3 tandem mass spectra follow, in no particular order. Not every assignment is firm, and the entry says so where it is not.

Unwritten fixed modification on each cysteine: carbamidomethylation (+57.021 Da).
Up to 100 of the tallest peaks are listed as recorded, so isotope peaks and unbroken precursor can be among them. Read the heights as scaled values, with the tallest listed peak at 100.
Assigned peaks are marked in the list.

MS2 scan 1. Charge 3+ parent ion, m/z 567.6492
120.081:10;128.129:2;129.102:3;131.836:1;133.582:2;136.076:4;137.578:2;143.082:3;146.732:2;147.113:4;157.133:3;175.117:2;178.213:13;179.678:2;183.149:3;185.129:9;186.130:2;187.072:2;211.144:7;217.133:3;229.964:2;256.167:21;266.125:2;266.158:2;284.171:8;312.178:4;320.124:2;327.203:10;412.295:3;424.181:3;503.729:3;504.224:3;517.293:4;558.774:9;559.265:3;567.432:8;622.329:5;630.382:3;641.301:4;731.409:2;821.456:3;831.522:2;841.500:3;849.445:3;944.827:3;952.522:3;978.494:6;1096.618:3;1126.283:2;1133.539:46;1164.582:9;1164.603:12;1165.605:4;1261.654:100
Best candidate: unknown

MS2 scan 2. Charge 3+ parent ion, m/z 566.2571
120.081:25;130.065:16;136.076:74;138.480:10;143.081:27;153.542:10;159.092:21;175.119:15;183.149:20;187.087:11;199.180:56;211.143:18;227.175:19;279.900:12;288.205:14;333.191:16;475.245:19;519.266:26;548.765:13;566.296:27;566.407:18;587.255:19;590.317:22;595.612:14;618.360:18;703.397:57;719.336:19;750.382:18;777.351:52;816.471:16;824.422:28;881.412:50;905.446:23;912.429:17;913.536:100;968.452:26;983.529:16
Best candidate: no confident match

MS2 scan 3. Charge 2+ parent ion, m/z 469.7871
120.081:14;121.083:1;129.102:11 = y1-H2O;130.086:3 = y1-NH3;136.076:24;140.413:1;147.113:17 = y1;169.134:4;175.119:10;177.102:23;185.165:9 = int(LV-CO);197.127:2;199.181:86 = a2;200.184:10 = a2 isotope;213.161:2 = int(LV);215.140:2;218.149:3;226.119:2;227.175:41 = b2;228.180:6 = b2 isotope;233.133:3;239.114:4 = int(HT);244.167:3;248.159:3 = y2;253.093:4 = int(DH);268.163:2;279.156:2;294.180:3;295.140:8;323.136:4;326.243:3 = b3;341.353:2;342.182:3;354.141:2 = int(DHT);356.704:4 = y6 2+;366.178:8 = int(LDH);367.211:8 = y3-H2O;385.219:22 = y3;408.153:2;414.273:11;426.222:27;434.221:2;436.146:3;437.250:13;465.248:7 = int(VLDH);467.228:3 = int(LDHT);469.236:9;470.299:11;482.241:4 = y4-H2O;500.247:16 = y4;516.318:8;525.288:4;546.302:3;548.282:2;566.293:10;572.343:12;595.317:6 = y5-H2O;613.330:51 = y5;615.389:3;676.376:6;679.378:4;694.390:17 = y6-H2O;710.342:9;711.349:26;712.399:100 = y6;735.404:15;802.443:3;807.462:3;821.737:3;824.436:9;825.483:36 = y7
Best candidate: LLVLDHTK
Chance of being right: 0.98

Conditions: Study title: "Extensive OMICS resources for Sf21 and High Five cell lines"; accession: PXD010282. Species listed for the study: Spodoptera frugiperda and Trichoplusia ni. Protein digestion was performed with trypsin. Charge deconvolution was applied to those fragments whose charge was readable.